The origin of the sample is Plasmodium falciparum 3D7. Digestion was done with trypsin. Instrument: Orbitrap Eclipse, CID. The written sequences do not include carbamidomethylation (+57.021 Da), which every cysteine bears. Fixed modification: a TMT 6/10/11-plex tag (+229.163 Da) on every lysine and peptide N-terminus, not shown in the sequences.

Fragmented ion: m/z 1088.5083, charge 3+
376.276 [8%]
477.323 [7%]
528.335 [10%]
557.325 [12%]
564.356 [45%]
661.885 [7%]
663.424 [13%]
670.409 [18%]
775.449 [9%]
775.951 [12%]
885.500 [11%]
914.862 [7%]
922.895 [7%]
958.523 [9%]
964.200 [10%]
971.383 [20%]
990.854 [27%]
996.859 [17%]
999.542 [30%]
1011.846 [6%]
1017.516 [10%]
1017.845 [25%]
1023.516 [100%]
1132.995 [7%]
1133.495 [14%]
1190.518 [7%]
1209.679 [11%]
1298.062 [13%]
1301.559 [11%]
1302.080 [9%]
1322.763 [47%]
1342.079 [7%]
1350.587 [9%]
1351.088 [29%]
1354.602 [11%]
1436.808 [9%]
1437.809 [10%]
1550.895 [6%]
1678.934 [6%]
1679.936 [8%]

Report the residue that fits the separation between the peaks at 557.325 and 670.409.
That is a gap of 113.084, so it matches leucine or isoleucine (L/I) (residue mass 113.084).

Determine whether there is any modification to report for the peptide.
Yes, specifically phosphorylation on S15 and phosphorylation on S16.

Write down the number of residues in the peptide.
24 amino acid residues.

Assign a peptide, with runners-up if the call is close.
NNVLTNNPLINLEDS[+79.9663]S[+79.9663]DNDEVSTK [99%]

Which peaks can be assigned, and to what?
376.276: y1, 477.323: y2, 557.325: b3, 564.356: y3, 663.424: y4, 670.409: b4, 885.500: b6, 971.383: y14++, 999.542: b7, 1132.995: y17++, 1133.495: y17++ isotope, 1209.679: b9, 1322.763: b10, 1436.808: b11, 1437.809: b11 isotope, 1678.934: b13, 1679.936: b13 isotope

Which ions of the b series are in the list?
b3, b4, b6, b7, b9, b10, b11 and b13.

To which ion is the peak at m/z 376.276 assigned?
mz=376.276; ion=y1; description=the last residue (K), charge 1+

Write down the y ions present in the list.
y1, y2, y3, y4, y14 and y17.